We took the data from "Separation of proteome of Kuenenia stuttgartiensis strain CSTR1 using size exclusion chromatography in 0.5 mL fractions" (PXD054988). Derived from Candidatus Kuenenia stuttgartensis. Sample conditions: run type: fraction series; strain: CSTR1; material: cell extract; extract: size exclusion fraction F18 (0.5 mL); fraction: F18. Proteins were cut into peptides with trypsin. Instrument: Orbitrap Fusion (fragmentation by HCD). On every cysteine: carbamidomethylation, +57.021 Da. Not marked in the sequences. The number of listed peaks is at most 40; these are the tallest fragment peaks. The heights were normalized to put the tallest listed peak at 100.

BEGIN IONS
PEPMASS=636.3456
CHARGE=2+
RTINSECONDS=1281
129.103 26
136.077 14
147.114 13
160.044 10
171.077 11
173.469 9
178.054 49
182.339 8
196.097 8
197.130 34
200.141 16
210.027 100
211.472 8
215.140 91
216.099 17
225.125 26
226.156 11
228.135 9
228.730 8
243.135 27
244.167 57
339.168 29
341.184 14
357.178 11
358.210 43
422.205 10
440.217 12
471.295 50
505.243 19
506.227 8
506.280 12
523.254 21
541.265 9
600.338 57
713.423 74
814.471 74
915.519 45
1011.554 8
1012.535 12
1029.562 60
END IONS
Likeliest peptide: ELNTTLEINPK
Probability: 99%
Modified residues: none; Molecular formula: C55H94N14O20; Monoisotopic mass: 1270.6769 Da; Share of listed intensity explained: 72%; Backbone bonds with an ion: 9 of 10
Fragment assignments:
ion	m/z
a2	215.140
y7	814.471
y6	713.423
y9	1029.562
y5	600.338
y2	244.167
y4	471.295
y8	915.519
y3	358.210
b3-H2O	339.168
b2	243.135
b2-H2O	225.125
y1-H2O	129.103
internal NT	216.099
internal LN-CO	200.141
y3-NH3	341.184
y1	147.114
b4-H2O	440.217
y9-NH3	1012.535
y9-H2O 2+	506.280
b3	357.178
y2-H2O	226.156
b5-H2O	541.265
internal LN	228.135
y9-H2O	1011.554